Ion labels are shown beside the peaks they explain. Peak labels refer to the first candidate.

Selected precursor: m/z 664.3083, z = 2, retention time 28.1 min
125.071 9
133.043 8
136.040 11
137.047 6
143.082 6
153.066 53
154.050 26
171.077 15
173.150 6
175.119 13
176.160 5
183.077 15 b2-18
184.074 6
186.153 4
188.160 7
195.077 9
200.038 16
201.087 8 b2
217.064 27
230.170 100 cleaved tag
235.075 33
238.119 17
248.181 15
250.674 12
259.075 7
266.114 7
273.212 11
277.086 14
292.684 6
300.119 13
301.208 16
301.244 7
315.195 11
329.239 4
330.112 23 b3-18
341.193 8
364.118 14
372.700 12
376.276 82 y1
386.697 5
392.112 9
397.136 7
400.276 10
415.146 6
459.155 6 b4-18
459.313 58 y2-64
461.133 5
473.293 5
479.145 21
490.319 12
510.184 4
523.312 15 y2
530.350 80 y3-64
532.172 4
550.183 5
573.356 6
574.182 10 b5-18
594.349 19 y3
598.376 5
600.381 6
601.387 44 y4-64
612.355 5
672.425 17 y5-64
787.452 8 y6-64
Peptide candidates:
1. (+42.01)-ASM(+15.99)EDAAAM(+15.99)K(+229.16) (highly likely)
Formula: C50[13C]4H91N12[15N]O21S2
Share of listed intensity explained: 47%
Bond coverage: 4 of 9
Protein: Small ribosomal subunit protein uS10 domain-containing protein (EHUX00137_LOCUS25428, R1D4Y3)
Protein positions: 2-11
Protein's organism: Emiliania huxleyi
Precursor neutral mass: 1326.602 Da

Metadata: The sample was prepared from Emiliania huxleyi. Enzymatic digestion was performed using trypsin. How were the spectra acquired? On Q Exactive HF, using HCD.